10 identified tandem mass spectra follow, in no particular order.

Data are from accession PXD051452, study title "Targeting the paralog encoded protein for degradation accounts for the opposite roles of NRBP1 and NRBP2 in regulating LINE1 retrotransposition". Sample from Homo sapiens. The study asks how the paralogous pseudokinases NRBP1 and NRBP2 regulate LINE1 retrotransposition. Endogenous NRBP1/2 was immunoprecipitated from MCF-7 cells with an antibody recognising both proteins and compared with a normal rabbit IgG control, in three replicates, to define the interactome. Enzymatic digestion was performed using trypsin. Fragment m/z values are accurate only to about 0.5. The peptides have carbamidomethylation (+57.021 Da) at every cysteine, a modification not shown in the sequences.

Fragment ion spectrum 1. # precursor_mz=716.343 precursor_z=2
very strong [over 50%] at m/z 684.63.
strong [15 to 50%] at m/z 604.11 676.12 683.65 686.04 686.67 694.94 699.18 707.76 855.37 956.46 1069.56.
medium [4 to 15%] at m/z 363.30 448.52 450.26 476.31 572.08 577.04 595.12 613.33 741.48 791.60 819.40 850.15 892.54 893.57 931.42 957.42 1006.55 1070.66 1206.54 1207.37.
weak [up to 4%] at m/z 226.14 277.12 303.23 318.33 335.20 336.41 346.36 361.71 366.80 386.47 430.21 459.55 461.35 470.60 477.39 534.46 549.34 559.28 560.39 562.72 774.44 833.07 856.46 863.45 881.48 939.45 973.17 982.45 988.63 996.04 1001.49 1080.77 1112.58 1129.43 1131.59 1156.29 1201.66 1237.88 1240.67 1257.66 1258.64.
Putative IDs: {"[+26.0157]-QAHLTNQYM[+15.9949]QR": 0.85}
Bonds covered: 9 of 10 | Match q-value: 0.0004 | Organism: Homo sapiens | Neutral mass: 1430.671 Da
Ion assignments: prec-H2O++ = 707.76; y7 = 956.46; y8 = 1069.56; y9++ = 604.11; y6 = 855.37; b4 = 476.31; y4 = 613.33; b3 = 363.30; y9 = 1206.54; y7 iso1 = 957.42; y8 iso1 = 1070.66; y5 = 741.48; b7 = 819.40; y9 iso1 = 1207.37; y3 = 450.26; b5-H2O = 559.28; y7-NH3 = 939.45; b8 = 982.45; b9 = 1129.43; y6 iso1 = 856.46; a3 = 335.20; a5 = 549.34; b4 iso1 = 477.39; b10 = 1257.66; b10 iso1 = 1258.64; y2 = 303.23; b9-NH3 = 1112.58; b2 = 226.14

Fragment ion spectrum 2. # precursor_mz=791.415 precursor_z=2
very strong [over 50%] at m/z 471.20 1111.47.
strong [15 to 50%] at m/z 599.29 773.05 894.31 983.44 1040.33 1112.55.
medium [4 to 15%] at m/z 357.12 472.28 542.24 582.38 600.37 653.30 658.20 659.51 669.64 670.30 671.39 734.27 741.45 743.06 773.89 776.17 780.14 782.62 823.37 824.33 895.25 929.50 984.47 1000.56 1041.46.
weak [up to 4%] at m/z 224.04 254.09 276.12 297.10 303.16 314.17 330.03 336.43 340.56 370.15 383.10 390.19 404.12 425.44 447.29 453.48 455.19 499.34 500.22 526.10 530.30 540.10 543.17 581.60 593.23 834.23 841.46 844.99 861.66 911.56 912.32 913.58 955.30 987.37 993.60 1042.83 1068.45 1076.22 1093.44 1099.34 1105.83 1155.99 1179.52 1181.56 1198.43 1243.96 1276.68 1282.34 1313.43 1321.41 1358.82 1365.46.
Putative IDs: {"[+26.0157]-EVEVVASTAAGAPAQR": 0.90}
Bonds covered: 8 of 15 | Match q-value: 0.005 | Organism: Homo sapiens | Neutral mass: 1580.815 Da
Ion assignments: y4 = 471.20; b12 = 1111.47; b9-H2O = 894.31; y6 = 599.29; b12 iso1 = 1112.55; b10 = 983.44; b11 = 1040.33; y7 = 670.30; y5 = 542.24; b6 = 653.30; y4 iso1 = 472.28; y8 = 741.45; y6 iso1 = 600.37; b9-H2O iso1 = 895.25; y11 = 1000.56; y10 = 929.50; b11 iso1 = 1041.46; b10 iso1 = 984.47; b8-H2O = 823.37; y7 iso1 = 671.39; y3-NH3 = 357.12; y5 iso1 = 543.17; b8 = 841.46; b12-H2O = 1093.44; y2 = 303.16

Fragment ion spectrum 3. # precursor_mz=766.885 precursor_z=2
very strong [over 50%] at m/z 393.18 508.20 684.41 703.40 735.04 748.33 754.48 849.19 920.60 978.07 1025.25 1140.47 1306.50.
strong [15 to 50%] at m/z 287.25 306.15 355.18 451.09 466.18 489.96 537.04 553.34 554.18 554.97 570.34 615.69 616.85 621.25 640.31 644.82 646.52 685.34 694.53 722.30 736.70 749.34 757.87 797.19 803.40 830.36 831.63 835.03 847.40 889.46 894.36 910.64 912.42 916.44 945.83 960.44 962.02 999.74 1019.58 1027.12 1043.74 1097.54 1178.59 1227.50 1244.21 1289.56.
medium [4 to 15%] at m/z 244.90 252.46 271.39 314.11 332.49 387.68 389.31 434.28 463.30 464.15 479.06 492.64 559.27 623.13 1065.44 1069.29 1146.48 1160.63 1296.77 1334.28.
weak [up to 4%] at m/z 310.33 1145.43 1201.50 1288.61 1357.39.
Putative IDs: {"[+26.0157]-TVQSLEIDLDSMR": 0.90}
Bonds covered: 9 of 12 | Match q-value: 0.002 | Organism: Homo sapiens | Neutral mass: 1531.755 Da
Ion assignments: y11 = 1306.50; y7 = 849.19; y4 = 508.20; b10 = 1140.47; b6 = 684.41; y12++ = 703.40; y3 = 393.18; b8-H2O = 894.36; y10 = 1178.59; prec-H2O++ = 757.87; b3 = 355.18; b7 = 797.19; b8 = 912.42; y2 = 306.15; b6 iso1 = 685.34; y11-NH3 = 1289.56; y8-H2O = 960.44; y5 = 621.25; b11 = 1227.50; y11-H2O = 1288.61

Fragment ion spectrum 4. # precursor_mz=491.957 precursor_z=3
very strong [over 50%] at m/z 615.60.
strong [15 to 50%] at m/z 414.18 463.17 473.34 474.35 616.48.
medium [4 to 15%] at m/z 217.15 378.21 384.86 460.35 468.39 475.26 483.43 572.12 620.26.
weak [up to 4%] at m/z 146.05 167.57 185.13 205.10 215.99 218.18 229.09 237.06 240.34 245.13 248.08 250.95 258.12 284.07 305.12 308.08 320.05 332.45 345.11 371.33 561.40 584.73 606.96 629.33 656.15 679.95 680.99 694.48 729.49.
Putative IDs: {"[+26.0157]-AFSQFVRPLIAAK": 0.85}
Bonds covered: 4 of 12 | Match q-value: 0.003 | Organism: Homo sapiens | Neutral mass: 1472.849 Da
Ion assignments: y11++ = 615.60; a2 = 217.15; b4 = 460.35; y7++ = 384.86; y10++ = 572.12; b2 = 245.13

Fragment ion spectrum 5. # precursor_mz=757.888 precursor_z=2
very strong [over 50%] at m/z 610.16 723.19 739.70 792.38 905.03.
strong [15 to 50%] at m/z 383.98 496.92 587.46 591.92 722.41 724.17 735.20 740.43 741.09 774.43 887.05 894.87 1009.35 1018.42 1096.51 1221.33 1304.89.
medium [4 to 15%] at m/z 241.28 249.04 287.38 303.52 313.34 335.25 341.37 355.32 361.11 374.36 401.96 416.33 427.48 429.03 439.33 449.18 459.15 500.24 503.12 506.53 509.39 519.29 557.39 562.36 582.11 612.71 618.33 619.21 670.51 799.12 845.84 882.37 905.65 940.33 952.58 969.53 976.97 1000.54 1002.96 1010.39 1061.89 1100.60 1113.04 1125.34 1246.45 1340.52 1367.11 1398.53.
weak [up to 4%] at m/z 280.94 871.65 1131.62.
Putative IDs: {"[+26.0157]-EIDLLLGQTDDTR": 0.90}
Bonds covered: 8 of 12 | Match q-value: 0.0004 | Organism: Homo sapiens | Neutral mass: 1513.761 Da
Ion assignments: y7 = 792.38; b5 = 610.16; y8 = 905.03; b6 = 723.19; b11-H2O = 1221.33; b9 = 1009.35; y9 = 1018.42; b4 = 496.92; b3 = 383.98; y6 = 735.20; b6 iso1 = 724.17; y11 = 1246.45; a5 = 582.11; b12 = 1340.52; b9 iso1 = 1010.39; y10 = 1131.62

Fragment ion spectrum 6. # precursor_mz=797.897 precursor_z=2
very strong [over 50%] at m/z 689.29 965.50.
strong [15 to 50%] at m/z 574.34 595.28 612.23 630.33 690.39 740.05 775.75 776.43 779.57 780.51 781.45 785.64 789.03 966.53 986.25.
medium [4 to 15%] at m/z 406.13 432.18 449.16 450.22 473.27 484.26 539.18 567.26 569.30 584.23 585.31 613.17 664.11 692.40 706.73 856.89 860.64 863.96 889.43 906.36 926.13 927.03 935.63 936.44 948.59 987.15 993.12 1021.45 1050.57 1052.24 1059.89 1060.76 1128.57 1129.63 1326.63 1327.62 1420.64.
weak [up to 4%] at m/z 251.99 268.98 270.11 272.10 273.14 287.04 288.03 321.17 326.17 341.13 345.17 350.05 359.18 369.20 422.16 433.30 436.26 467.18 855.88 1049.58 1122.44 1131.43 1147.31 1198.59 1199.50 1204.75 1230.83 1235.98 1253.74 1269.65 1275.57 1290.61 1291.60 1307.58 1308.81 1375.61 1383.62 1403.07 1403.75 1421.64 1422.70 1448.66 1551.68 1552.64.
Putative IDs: {"[+26.0157]-QGGPTYYIDTNALR": 0.85}
Bonds covered: 10 of 13 | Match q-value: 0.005 | Organism: Homo sapiens | Neutral mass: 1593.779 Da
Ion assignments: y8 = 965.50; y6 = 689.29; y8 iso1 = 966.53; y5 = 574.34; b6-H2O = 612.23; prec-H2O++ = 789.03; y6 iso1 = 690.39; b6 = 630.33; y9 = 1128.57; b8 = 906.36; b5-H2O = 449.16; y11 = 1326.63; b9 = 1021.45; y11++ = 664.11; y12++ = 692.40; y9 iso1 = 1129.63; y4 = 473.27; b8-NH3 = 889.43; y11 iso1 = 1327.62; b13 = 1420.64; b5 = 467.18; b12 = 1307.58; b10 = 1122.44; b3 = 268.98; y3 = 359.18; b13-NH3 = 1403.75; y3-H2O = 341.13; b12-NH3 = 1290.61; y13-H2O = 1422.70; b13 iso1 = 1421.64; b12-NH3 iso1 = 1291.60

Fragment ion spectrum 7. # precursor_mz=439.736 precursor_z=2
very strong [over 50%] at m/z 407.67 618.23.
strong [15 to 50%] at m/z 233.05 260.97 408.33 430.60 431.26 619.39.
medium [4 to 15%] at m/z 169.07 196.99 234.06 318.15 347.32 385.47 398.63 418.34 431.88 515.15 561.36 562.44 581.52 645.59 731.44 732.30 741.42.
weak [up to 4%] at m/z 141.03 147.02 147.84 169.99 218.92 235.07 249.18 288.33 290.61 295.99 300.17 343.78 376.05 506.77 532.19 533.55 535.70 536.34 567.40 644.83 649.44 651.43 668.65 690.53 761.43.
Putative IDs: {"M[+15.9949]LGE[+14.0157]ALSK": 0.90}
Bonds covered: 6 of 7 | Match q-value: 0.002 | Organism: Homo sapiens | Neutral mass: 877.457 Da
Ion assignments: y6 = 618.23; a2 = 233.05; prec-H2O++ = 430.60; b2 = 260.97; y6 iso1 = 619.39; y5 = 561.36; y4 = 418.34; y3 = 347.32; b7 = 732.30; b3 = 318.15; y7 = 731.44; b5 = 532.19; b3-H2O = 300.17

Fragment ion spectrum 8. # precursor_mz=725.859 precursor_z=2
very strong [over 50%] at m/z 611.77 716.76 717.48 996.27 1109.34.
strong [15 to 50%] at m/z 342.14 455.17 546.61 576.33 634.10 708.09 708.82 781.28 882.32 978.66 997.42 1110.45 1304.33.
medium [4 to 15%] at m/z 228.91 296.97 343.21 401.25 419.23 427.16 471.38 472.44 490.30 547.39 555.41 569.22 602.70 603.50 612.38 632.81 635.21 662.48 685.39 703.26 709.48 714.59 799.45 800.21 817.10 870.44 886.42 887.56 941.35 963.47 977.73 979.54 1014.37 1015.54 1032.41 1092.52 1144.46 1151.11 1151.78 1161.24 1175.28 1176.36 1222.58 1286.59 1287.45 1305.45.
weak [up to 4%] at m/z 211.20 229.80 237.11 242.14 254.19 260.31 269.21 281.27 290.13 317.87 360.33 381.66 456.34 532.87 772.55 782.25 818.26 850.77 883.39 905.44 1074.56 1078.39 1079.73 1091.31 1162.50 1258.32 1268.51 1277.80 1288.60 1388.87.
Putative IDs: {"DLLLNTM[+15.9949]SQEE[+14.0157]K": 0.85, "DLLLNTM[+15.9949]SQE[+14.0157]EK": 0.05}
The doubt is over which residue is modified.
Bonds covered: 9 of 11 | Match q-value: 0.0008 | Organism: Homo sapiens | Neutral mass: 1449.703 Da
Ion assignments (top candidate): y8 = 996.27; y9 = 1109.34; prec-H2O++ = 716.76; y10++ = 611.77; b3 = 342.14; y7 = 882.32; y9 iso1 = 1110.45; y8 iso1 = 997.42; y5 = 634.10; b4 = 455.17; y6 = 781.28; b11 = 1304.33; y10-H2O++ = 602.70; b11 iso1 = 1305.45; b9 = 1032.41; y3 = 419.23; b8-H2O = 886.42; y9++ = 555.41; b2 = 228.91; b5 = 569.22; b7 = 817.10; b10-NH3 = 1144.46; b11-H2O = 1286.59; y5 iso1 = 635.21; b10 = 1161.24; b8-H2O iso1 = 887.56; y10 = 1222.58; b9-H2O = 1014.37; a4 = 427.16; y7 iso1 = 883.39; b4 iso1 = 456.34; y6 iso1 = 782.25; b7 iso1 = 818.26; y9-H2O = 1091.31; y2 = 290.13

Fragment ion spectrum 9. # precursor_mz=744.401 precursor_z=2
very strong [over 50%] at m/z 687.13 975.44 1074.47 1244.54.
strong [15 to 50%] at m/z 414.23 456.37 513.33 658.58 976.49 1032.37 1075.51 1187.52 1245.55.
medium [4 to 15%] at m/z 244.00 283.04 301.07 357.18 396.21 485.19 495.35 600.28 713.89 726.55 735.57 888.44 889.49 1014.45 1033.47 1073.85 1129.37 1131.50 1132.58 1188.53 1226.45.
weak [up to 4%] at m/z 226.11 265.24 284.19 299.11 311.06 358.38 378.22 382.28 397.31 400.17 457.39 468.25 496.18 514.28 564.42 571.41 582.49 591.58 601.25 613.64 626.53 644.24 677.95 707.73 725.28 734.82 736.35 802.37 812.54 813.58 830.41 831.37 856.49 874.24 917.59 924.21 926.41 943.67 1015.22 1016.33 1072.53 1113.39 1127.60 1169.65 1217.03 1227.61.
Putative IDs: {"DGKLVSE[+14.0157]SSDVLPK": 0.90}
Bonds covered: 11 of 13 | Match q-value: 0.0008 | Organism: Homo sapiens | Neutral mass: 1486.787 Da
Ion assignments: y9 = 975.44; y13++ = 687.13; y10 = 1074.47; b12 = 1244.54; y11 = 1187.52; b5 = 513.33; b10 = 1032.37; y9 iso1 = 976.49; b4 = 414.23; y4 = 456.37; y12++ = 658.58; b12 iso1 = 1245.55; y10 iso1 = 1075.51; y8 = 888.44; prec-H2O++ = 735.57; b11 = 1131.50; b4-H2O = 396.21; y2 = 244.00; b3-H2O = 283.04; y11 iso1 = 1188.53; b10 iso1 = 1033.47; b6 = 600.28; y3 = 357.18; b11 iso1 = 1132.58; b5-H2O = 495.35; b10-H2O = 1014.45; a5 = 485.19; b3 = 301.07; b5 iso1 = 514.28; y4 iso1 = 457.39; b8 = 830.41; y2-H2O = 226.11; b11-H2O = 1113.39; b4-H2O iso1 = 397.31; b6 iso1 = 601.25; y5 = 571.41; b7-H2O = 725.28; y3 iso1 = 358.38

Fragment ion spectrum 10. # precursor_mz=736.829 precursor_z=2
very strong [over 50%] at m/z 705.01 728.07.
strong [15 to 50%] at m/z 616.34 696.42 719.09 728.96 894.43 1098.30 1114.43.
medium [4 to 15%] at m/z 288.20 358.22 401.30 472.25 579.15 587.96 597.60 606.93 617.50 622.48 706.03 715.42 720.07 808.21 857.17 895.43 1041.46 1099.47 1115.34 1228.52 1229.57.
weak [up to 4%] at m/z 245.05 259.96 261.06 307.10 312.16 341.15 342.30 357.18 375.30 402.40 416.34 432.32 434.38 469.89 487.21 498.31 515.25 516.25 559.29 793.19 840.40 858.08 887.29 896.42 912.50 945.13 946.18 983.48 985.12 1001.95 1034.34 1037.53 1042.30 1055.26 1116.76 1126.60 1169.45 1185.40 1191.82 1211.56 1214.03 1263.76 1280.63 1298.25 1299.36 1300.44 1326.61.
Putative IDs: {"M[+31.9898]PNGM[+15.9949]YDGSALIR": 0.90}
Bonds covered: 9 of 12 | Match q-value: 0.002 | Organism: Homo sapiens | Neutral mass: 1471.643 Da
Ion assignments: prec-H2O++ = 728.07; y6 = 616.34; y8 = 894.43; y10 = 1098.30; b7 = 857.17; y3 = 401.30; y6 iso1 = 617.50; y10 iso1 = 1099.47; b5 = 579.15; y9 = 1041.46; y8 iso1 = 895.43; y4 = 472.25; y2 = 288.20; y11++ = 606.93; y5 = 559.29; y9 iso1 = 1042.30; b11 = 1185.40; b7 iso1 = 858.08; y3 iso1 = 402.40